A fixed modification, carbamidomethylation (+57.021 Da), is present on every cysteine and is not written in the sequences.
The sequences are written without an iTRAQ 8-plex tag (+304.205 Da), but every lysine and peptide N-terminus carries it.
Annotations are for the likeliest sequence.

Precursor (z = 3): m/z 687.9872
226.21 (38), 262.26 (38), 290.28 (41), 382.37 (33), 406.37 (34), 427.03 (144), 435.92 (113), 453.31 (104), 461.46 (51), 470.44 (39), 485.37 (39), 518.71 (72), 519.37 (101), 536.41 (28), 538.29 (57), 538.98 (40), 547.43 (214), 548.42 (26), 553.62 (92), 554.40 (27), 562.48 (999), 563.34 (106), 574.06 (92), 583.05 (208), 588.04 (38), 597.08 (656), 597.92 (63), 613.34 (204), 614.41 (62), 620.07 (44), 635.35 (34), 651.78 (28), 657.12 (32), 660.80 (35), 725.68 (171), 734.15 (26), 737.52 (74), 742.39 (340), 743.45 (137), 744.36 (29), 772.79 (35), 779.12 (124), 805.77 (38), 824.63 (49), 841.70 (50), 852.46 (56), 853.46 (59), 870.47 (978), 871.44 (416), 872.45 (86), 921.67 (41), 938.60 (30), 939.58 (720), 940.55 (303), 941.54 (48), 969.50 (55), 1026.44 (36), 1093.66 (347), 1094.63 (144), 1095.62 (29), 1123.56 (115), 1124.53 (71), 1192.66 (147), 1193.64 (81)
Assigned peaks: 290.28 [y(2) +DR], 453.31 [y(3) +Y], 613.34 [y(4) +C], 742.39 [y(5) +E], 870.47 [y(6) +Q], 435.92 [y(6)^2+], 969.50 [y(7) +V], 485.37 [y(7)^2+], 1026.44 [y(8) +G], 1123.56 [y(9) +P], 562.48 [y(9)^2+], 620.07 [y(10)^2+ +D], 406.37 [b(1) +T], 519.37 [b(2) +L], 737.52 [b(3) +W[Dioxidation]], 824.63 [b(4) +S], 939.58 [b(5) +D], 1093.66 [b(7) +PG], 547.43 [b(7)^2+], 1192.66 [b(8) +V], 597.08 [b(8)^2+], 725.68 [b(10)^2+ +QE], 852.46 [y(6)-18], 853.46 [y(6)-17], 588.04 [b(8)-18^2+], 614.41 [y(4) 13C], 743.45 [y(5) 13C], 871.44 [y(6) 13C], 940.55 [b(5) 13C], 1094.63 [b(7) 13C], 1124.53 [y(9) 13C], 1193.64 [b(8) 13C]
Candidates: {"TLW[Dioxidation]SDPGVQECYDR": "highly likely"}
Elemental formula: C81[13C]7H132N23[15N]O31S; Precursor error: -0.9 ppm; Matched intensity: 79%; From protein: Guanine nucleotide-binding protein subunit alpha-11 (Gna11, Q9JID2); Position in protein: 134-147

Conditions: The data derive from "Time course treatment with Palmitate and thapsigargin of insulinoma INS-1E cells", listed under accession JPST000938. Sample origin: Rattus rattus. Conditions of this sample: material: INS-1E insulinoma cells; strain: INS-1E. Digest: trypsin. Instrument and fragmentation method: LTQ Orbitrap Velos, CID. Fragment masses are of low resolution, good to about 0.5 m/z.